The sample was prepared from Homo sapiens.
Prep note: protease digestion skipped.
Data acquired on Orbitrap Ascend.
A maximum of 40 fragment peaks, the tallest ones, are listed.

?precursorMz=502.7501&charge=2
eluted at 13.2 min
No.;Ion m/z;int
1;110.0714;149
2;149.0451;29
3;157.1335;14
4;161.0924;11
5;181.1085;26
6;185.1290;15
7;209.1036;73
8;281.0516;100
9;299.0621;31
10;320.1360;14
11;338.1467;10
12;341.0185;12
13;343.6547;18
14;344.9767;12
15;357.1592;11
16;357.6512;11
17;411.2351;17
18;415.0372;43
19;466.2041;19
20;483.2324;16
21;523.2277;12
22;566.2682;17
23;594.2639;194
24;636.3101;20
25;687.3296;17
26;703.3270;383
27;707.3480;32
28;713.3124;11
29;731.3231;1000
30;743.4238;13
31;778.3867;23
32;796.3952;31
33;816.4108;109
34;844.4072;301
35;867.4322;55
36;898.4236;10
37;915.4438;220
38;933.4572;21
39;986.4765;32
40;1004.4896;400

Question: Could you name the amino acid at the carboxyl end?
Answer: That is alanine (A).

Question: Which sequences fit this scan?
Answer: HAEQQHIAA
Reliability: almost certain, 99%

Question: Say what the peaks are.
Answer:
- 110.0714: immonium H
- 157.1335: int(IA-28)
- 161.0924: y2
- 181.1085: a2
- 185.1290: int(IA)
- 209.1036: b2
- 320.1360: b3-18
- 338.1467: b3
- 357.1592: b6-18^2+
- 357.6512: b6-17^2+
- 411.2351: y4
- 466.2041: b4
- 523.2277: int(EQQH)
- 566.2682: a5
- 594.2639: b5
- 703.3270: a6
- 713.3124: b6-18
- 731.3231: b6
- 778.3867: y7-18
- 796.3952: y7
- 816.4108: a7
- 844.4072: b7
- 867.4322: y8
- 898.4236: b8-17
- 915.4438: b8
- 1004.4896: parent

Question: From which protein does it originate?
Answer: SOSS complex subunit C (INIP, Q9NRY2), residues 58 to 66.

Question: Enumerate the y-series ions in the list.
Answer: y2, y4, y7 and y8.

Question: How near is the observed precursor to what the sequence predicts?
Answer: The calculated value is m/z 502.7490, and the resulting error is +2.1 ppm.